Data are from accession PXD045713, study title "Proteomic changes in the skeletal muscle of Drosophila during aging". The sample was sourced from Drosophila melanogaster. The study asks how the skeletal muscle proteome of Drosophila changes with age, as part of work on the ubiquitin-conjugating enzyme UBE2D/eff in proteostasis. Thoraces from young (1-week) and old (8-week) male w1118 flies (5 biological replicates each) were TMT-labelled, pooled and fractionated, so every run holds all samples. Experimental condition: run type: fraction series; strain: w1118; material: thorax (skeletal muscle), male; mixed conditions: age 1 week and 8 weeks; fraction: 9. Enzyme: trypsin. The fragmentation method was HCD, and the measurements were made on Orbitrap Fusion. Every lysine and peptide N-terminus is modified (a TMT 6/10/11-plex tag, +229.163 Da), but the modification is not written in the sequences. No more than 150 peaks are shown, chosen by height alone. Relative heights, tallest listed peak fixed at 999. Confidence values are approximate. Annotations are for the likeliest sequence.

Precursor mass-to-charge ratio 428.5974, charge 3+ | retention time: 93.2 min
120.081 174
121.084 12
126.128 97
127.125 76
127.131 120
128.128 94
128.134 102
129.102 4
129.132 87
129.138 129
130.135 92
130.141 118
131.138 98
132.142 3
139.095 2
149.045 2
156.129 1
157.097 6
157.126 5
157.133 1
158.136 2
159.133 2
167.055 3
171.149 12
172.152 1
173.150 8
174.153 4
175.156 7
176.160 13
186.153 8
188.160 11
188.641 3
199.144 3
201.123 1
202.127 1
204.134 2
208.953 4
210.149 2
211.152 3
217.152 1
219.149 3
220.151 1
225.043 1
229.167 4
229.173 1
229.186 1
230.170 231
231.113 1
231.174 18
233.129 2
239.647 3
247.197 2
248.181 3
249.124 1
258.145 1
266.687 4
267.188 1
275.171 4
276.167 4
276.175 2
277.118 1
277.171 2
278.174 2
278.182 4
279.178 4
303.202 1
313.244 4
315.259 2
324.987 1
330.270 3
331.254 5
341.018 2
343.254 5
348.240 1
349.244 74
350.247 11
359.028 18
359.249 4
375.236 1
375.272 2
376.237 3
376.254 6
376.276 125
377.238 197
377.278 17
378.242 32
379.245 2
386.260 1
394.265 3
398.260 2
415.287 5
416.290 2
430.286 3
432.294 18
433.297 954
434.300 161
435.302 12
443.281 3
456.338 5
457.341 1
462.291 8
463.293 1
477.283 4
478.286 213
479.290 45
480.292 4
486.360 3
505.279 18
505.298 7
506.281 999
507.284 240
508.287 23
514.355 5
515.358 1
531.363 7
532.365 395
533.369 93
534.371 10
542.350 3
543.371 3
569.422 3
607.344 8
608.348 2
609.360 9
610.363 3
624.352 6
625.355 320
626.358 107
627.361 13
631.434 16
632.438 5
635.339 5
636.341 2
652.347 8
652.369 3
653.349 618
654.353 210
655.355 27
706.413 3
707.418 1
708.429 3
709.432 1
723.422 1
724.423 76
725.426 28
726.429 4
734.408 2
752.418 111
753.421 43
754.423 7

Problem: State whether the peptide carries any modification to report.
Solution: Nope.

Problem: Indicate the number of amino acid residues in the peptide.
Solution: Peptide length = 7 residues.

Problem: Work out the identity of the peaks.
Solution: b2 506.28, y2 433.30, b3 653.35, y3 532.37, a3 625.36, b2 13C 507.28, whole tag 230.17, a2 478.29, b3 13C 654.35, b1 377.24, F immonium 120.08, y2 13C 434.30, reporter 129.14, y1 376.28, reporter 127.13, reporter 130.14, b4 752.42, a3 13C 626.36, reporter 128.13, reporter 131.14, reporter 126.13, reporter 128.13, y3 13C 533.37, reporter 130.14, reporter 129.13, a4 724.42, reporter 127.13, a1 349.24, a2 13C 479.29, b4 13C 753.42, b1 13C 378.24, a4 13C 725.43, b3 13C2 655.36, b2 13C2 508.29, whole tag 13C 231.17, y1 13C 377.28, y4 631.43, a3 13C2 627.36, F immonium 13C 121.08, y2 13C2 435.30, internal VV-28 171.15, a1 13C 350.25, y3 13C2 534.37, b4 13C2 754.42, internal VG 157.10, b3-18 635.34, y2-18 415.29, y4 13C 632.44, y3-18 514.36, y1-17 359.25, a4 13C2 726.43, a2 13C2 480.29, internal VG-28 129.10, y3^2 266.69, internal VV 199.14, reporter 13C 132.14, y1^2 188.64, b4-18 734.41, b3-18 13C 636.34, b1 13C2 379.25, y2-18 13C 416.29, y2^2 217.15, internal VV-28 13C 172.15, y3^2 13C 267.19, internal EF-28 249.12, internal EF 277.12, y3-18 13C 515.36

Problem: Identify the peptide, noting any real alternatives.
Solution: FEFVVGK
ID confidence: 99%